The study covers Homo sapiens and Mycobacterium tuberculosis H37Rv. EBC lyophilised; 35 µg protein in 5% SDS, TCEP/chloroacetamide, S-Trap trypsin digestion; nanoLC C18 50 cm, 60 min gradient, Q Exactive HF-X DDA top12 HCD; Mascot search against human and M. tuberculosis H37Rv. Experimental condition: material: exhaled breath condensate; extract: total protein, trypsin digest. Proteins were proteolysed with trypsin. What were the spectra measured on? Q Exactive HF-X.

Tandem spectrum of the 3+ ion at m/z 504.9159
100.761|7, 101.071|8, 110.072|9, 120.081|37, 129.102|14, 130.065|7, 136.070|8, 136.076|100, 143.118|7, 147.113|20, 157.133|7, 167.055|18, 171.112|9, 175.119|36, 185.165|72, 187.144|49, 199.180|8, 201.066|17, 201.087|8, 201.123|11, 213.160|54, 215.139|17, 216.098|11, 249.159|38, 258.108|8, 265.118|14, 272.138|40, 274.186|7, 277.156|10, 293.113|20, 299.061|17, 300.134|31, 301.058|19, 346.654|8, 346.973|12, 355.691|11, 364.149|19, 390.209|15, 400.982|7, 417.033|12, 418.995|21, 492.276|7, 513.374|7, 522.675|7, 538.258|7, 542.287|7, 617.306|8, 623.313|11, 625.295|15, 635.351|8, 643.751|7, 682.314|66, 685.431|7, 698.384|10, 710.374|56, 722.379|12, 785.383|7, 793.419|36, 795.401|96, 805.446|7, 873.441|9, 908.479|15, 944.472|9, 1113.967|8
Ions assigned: immonium Y at 136.076, y6 at 710.374, a2 at 249.159, y1 at 175.119, internal YEA at 364.149, y6²⁺ at 355.691, b2 at 277.156, y7 at 873.441, y8 at 944.472, immonium H at 110.072, y4 at 542.287
Rank 1: LYYEAYPAMVHR [0.98]
Precursor error: +1.8 ppm
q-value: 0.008
Source protein: Molybdopterin synthase catalytic subunit 1 (moaX, Q6MWY3)
Taxon: Mycobacterium tuberculosis
Observed mass: 1511.726 Da
Order taken from the database: L1-Y2, Y3-E4, P7-A8, M9-H11